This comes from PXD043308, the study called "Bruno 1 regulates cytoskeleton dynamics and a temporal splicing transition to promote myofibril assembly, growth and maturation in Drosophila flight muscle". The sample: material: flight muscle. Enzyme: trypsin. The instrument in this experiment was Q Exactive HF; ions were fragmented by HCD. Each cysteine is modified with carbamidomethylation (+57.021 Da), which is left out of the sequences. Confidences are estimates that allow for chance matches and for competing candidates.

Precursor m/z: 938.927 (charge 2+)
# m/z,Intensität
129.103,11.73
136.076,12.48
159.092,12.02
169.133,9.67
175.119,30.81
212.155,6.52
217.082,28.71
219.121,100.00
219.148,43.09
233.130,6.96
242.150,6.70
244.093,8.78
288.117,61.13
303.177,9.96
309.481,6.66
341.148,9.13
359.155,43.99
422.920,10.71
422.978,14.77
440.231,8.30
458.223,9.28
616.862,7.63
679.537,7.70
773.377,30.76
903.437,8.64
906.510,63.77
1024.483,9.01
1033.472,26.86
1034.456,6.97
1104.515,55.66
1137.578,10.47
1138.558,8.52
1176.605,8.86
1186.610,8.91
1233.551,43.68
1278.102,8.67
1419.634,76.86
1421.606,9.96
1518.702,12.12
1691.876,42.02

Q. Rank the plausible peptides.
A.
* SEAAVWEAMEWFHQR (0.99)

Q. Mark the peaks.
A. Imm-W 159.092; y1 175.119; b2 217.082; AAV internal 242.150; b3 288.117; y2 303.177; b4-H2O 341.148; b4 359.155; y3 440.231; b5 458.223; y5 773.377; y7 1033.472; y8 1104.515; y9 1233.551; y10 1419.634; y11 1518.702

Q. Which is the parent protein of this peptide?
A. Pyridoxal kinase (CG4446, Q6NP32), residues 198 to 212 (not unique: other genes encoding it, 1).

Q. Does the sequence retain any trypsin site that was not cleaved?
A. Missed cleavages: none.